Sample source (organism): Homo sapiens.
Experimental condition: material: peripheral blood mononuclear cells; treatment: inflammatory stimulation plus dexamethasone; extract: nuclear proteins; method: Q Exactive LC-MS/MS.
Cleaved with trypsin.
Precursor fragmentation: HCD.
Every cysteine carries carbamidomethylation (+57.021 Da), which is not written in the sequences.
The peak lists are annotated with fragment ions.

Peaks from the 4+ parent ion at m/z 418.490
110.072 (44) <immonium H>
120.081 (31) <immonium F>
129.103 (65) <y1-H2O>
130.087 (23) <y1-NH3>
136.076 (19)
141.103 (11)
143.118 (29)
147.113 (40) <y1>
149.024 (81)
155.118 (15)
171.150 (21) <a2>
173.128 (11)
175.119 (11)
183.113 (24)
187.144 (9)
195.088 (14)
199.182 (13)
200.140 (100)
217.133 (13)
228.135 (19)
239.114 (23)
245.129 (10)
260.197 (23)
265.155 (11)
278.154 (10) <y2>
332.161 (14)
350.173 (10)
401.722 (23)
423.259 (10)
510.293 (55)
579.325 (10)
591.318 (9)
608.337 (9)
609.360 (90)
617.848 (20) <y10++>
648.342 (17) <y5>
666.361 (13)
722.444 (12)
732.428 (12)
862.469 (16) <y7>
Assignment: VVTHPFKTIELQMK (strong)
Modified residues: none
Intensity explained: 29%
Backbone bonds with an ion: 5 of 13
From protein: NADPH oxidase 2 (CYBB, P04839)
Residues: 300-313